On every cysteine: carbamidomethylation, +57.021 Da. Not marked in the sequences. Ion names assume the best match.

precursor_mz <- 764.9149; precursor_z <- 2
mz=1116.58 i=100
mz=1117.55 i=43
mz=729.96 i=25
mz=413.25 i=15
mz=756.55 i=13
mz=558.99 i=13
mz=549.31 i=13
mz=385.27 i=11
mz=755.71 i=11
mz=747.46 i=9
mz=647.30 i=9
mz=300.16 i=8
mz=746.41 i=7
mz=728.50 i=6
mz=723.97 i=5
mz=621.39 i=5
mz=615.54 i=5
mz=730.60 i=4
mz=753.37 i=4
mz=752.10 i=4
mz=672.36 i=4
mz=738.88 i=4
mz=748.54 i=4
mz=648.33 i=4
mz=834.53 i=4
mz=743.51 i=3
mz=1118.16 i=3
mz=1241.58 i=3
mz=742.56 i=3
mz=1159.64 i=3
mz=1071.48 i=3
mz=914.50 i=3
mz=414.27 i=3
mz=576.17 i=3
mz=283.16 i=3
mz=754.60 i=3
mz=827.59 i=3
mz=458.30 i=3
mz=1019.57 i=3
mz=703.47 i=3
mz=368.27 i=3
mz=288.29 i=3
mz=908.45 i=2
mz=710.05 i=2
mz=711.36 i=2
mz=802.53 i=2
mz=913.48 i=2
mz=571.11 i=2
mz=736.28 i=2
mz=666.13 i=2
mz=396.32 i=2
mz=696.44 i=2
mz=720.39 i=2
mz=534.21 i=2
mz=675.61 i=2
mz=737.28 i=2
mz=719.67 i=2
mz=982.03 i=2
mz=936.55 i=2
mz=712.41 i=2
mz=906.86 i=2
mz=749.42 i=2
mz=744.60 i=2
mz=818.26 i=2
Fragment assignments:
ion	m/z
b_3-NH3	283.16
y_2	288.29
b_3	300.16
a_4	385.27
b_4-NH3	396.32
b_4	413.25
b_4 isotope	414.27
y_4	458.30
b_6-H2O	549.31
y_10++	558.99
y_5	621.39
y_12++	672.36
y_6-NH3	703.47
y_6	720.39
prec-H2O++	755.71
y_7	834.53
b_9	908.45
y_9	1019.57
b_10	1071.48
y_10	1116.58
y_10 isotope	1117.55
b_12	1241.58
Leading candidate: GQNIPGQNVYGILR [very high, 99%]
Formula: C67H109N21O20
Calculated monoisotopic mass: 1527.8158 Da
Error: -0.3 ppm
Share of listed intensity explained: 60%
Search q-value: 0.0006
Neutral mass: 1527.815 Da
Residues the ladder does not order: G1-Q2, G6-Q7, G11-I12, L13-R14

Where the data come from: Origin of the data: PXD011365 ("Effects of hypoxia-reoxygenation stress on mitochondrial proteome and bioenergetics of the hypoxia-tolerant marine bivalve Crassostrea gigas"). Sampled organism(s): Magallana gigas. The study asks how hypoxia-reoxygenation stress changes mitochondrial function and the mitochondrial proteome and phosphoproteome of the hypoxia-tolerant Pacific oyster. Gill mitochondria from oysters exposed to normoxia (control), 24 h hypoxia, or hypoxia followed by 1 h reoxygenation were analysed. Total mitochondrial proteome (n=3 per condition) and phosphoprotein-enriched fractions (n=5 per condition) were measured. Experimental condition: material: gill mitochondria; extract: phosphoprotein-enriched mitochondrial proteins. The protein sample was treated with trypsin for digestion. MS2 fragmentation method: CID. Expect fragment mass errors of up to 0.5 m/z.